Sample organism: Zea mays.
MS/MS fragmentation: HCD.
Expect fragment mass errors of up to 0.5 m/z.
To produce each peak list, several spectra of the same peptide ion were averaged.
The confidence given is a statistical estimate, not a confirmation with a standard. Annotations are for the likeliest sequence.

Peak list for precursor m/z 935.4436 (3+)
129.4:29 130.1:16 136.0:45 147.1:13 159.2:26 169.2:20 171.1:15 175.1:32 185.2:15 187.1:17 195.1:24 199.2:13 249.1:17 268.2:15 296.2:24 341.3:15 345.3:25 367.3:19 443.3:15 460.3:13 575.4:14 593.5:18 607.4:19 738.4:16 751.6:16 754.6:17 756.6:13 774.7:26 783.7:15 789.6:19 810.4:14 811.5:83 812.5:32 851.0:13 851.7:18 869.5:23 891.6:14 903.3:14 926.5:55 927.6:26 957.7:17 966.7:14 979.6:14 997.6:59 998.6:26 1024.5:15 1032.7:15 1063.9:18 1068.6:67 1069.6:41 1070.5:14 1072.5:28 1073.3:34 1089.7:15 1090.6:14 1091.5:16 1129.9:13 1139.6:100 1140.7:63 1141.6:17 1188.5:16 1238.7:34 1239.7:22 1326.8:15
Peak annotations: y1 +R = 175.1, y3 +VA = 345.3, y4 +D = 460.3, y5 +F = 607.4, y6 +F = 754.6, y7 +G = 811.5, y8 +D = 926.5, y9 +A = 997.6, y10 +A = 1068.6, y11 +A = 1139.6, y12 +V = 1238.7, b2 +GH = 195.1, b3 +T = 296.2, b6 +PTV = 593.5, b8 +YL = 869.5, b9 +Y = 1032.7, y4-NH3 = 443.3, y9-H2O = 979.6, b6-H2O = 575.4, b7-H2O = 738.4, a3 = 268.2, y15^2 or b7 = 756.6, imm(Y) = 136.0, y7+i = 812.5, y8+i = 927.6, y9+i = 998.6, y10+i = 1069.6, y11+i = 1140.7, y12+i = 1239.7
Sequences that fit: {"GHTPTVYLYSSSSN(deam)AVAAADGFFDVAR": "99%"}
PTMs: deamidation on N14 | Formula: C125H182N32O42 | Calculated monoisotopic mass: 2803.3089 Da | Bonds covered: 16 of 26